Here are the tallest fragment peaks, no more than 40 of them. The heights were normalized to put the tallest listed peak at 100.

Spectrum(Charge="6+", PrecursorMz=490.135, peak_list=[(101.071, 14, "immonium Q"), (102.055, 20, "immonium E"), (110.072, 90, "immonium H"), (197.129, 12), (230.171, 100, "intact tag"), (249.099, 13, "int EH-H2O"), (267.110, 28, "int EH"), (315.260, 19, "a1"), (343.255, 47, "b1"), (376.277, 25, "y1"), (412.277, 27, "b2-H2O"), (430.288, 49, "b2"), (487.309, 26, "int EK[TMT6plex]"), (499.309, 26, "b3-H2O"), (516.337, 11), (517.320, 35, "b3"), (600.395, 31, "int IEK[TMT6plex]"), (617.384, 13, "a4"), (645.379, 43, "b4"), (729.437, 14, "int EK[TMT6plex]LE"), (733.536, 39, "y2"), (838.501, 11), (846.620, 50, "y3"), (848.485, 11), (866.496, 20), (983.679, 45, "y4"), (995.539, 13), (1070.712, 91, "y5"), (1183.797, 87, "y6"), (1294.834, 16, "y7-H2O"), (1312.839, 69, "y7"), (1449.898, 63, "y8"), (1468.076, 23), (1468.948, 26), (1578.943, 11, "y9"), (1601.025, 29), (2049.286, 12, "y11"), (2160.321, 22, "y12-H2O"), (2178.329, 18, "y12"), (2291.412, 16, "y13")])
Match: [TMT6plex]-LSSQIEK[TMT6plex]LEHEISHLK[TMT6plex]K[TMT6plex], probability 0.99
Calculated monoisotopic mass: 2934.7678 Da
Explained intensity: 88%
Backbone bonds with an ion: 15 of 16
Protein match: Nucleoprotein TPR (TPR, P12270)
Location: 837-853
Protein's organism: Homo sapiens
Precursor neutral mass: 2934.766 Da
Stretches of unproven order: K7-L8

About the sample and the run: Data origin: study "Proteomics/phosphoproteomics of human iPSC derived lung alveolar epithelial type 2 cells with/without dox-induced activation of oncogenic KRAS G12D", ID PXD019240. Material from Homo sapiens was analysed. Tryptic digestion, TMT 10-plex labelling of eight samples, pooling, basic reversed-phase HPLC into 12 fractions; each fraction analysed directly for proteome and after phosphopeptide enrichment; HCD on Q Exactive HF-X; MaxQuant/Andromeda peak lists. Recorded for this sample: strain: iPSC line with NKX2-1 GFP and SFTPC tdTomato reporters; material: iPSC-derived alveolar epithelial type 2 cells; genotype: doxycycline-inducible KRAS G12D in AAVS1; extract: whole proteome; tmt mix: doxycycline vs vehicle. Proteolysis: trypsin. Instrument | Q Exactive HF-X. Multiply charged fragments may be listed at their singly charged m/z, since the data were charge-deconvoluted.